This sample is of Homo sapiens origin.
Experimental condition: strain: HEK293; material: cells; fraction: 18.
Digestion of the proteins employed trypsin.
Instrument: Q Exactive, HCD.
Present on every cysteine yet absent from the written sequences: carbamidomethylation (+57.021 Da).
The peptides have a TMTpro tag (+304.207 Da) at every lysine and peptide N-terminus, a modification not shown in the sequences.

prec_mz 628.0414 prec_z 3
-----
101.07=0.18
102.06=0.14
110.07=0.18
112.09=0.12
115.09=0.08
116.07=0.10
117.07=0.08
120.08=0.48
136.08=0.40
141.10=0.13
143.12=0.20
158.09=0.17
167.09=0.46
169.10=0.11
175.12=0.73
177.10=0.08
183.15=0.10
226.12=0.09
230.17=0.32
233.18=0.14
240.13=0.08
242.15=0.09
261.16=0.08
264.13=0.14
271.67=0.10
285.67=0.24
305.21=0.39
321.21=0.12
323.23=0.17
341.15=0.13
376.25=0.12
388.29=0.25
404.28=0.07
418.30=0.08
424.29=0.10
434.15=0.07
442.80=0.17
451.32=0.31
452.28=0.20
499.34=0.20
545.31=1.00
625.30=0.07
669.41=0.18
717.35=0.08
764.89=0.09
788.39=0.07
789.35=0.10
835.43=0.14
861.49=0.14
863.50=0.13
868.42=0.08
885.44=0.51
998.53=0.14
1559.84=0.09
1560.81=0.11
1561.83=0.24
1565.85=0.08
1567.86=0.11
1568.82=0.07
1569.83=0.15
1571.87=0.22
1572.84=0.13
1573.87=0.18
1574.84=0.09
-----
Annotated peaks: y(1) +R 175.12 | y(4) +LQE 545.31 | y(6) +GD 717.35 | y(7) +A 788.39 | y(8) +P 885.44 | y(9) +L 998.53 | b(1) +F 452.28 | b(2)(2+) +K 442.80 | b(3)(2+) +L 499.34 | b(7)(2+) 669.41 | y(1)-NH3 158.09 | y(8)-NH3 868.42 | a(1) 424.29 | int PAG 226.12 | int PAGD 341.15 | immonium Q 101.07 | immonium E 102.06 | immonium R-NH3 112.09 | immonium F 120.08 | cleaved tag 305.21
Possible identities:
1) FKLPAGDLQER	0.99
Modifications: only the fixed ones
Calculated mass: 1881.0969 Da
Bonds covered: 7 of 10
From protein: Syntaxin-10 (STX10, O60499)
Protein positions: 78-88
Precursor neutral mass: 1881.102 Da
Order taken from the database: G6-D7, L8-E10